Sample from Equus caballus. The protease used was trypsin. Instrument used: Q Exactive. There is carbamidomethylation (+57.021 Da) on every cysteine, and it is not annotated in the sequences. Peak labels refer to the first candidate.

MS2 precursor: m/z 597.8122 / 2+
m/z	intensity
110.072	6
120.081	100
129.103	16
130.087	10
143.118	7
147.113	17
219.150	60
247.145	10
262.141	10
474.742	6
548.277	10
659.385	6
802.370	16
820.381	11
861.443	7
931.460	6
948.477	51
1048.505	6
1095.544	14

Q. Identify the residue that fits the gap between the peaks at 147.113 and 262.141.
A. With a residue mass of 115.027, aspartate (D) matches the gap of 115.028.

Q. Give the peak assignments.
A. 147.11 y1 +K, 262.14 y2 +D, 659.39 y5 +RLQ, 861.44 y7 +SD, 948.48 y8 +S, 474.74 y8++, 1095.54 y9 +F, 548.28 y9++, 247.15 b2 +VF, 1048.51 b9, 129.10 y1-H2O, 130.09 y1-NH3, 219.15 a2, 120.08 immonium F

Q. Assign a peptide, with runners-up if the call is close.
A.
1. VFSSDRLQDK (firm)